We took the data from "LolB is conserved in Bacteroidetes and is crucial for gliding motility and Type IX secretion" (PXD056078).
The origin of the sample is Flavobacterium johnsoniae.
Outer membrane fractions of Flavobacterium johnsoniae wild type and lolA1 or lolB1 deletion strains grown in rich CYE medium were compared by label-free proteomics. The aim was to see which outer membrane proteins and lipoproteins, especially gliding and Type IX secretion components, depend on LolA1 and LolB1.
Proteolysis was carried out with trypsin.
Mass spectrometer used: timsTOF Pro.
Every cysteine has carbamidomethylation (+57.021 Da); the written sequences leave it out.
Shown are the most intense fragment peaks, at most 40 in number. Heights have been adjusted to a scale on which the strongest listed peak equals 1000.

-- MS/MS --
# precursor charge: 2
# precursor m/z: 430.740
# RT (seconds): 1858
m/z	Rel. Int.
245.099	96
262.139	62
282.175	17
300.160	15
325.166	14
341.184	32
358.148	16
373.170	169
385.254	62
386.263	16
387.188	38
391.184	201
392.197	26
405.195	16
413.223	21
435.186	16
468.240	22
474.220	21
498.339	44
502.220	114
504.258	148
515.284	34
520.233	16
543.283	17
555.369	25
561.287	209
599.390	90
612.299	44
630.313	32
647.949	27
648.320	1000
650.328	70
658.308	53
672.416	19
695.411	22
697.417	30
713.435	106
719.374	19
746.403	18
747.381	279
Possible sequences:
* LVSGIEDK 0.99
Calculated monoisotopic mass: 859.4651 Da
Explained intensity: 66%
Backbone bonds with an ion: 6 of 7
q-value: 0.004
Observed mass: 859.465 Da
Peptide ends: one end was not made by the enzyme
Order not shown by the fragments: D7-K8
Interpreted peaks: y6 at 648.320, y7 at 747.381, y5 at 561.287, y3 at 391.184, y3-H2O at 373.170, y4 at 504.258, y2 at 262.139, SGIE internal at 387.188, y6-H2O at 630.313, y5-H2O at 543.283